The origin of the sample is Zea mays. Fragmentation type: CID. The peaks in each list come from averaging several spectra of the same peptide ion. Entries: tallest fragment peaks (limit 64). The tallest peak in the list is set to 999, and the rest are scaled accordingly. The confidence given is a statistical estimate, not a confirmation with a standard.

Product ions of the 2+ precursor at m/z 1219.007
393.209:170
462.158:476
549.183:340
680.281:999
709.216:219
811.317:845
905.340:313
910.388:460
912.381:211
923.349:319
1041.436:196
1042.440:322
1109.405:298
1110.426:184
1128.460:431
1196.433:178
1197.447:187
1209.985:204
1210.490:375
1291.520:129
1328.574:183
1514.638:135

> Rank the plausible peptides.
C[Carbamidomethyl]SDVSC[Carbamidomethyl]TIDASLSMVMGDDM[Oxidation]VK
P(correct): 98%
Alternative assignments: none found

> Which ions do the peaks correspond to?
y3 (393.209), b4 (462.158), b5 (549.183), y6 (680.281), b6 (709.216), y7 (811.317), b8-H2O (905.340), y8 (910.388), b8 (923.349), y9 (1041.436), b10 (1109.405), y10-H2O (1110.426), y10 (1128.460), b11 (1196.433), b11 isotope (1197.447), prec-H2O^2 (1209.985), prec-NH3^2 (1210.490), b12-H2O (1291.520), y12 (1328.574), y14 (1514.638)

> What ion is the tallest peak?
The signal at m/z 680.281 corresponds to y6, namely the last 6 residues (GDDMVK), charge 1+.

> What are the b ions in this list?
b4, b5, b6, b8, b10 and b11.

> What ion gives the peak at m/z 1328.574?
m/z 1328.574 is due to y12, that is, the last 12 residues (SLSMVMGDDMVK), charge 1+.